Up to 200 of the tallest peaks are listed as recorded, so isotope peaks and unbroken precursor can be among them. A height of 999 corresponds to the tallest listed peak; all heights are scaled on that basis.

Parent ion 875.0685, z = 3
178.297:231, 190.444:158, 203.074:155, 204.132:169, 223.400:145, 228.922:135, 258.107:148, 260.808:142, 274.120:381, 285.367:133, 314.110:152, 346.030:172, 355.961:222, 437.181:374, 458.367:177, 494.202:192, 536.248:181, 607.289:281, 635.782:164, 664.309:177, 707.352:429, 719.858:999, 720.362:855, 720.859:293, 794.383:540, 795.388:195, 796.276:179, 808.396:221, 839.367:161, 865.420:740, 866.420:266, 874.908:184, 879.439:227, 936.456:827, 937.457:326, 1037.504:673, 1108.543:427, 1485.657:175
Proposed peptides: {"LC[Carbamidomethyl]YVALDFEQEM[Oxidation]ATAASSSSLEK[Carbamidomethyl]": "25%", "LC[Carbamidomethyl]YVALDFEQEM[Oxidation]ATAASSSSLE[Carbamidomethyl]K": "15%"}
Neutral mass: 2622.184 Da
Assigned peaks under the best match: y1+ (204.132), internal EQ (258.107), b2+ (274.120), b3+ (437.181), internal C[Carbamidomethyl]YVA (494.202), b4+ (536.248), b5+ (607.289), y6+ (707.352), y7+ (794.383), y7+ isotope (795.388), y8+ (865.420), y8+ isotope (866.420), y9+ (936.456), y9+ isotope (937.457), y10+ (1037.504), y11+ (1108.543)

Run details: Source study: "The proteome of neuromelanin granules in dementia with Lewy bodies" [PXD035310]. Organism: Homo sapiens. The enzyme used for digestion was trypsin. The measurements used Orbitrap Fusion Lumos as the mass spectrometer and HCD for fragmentation.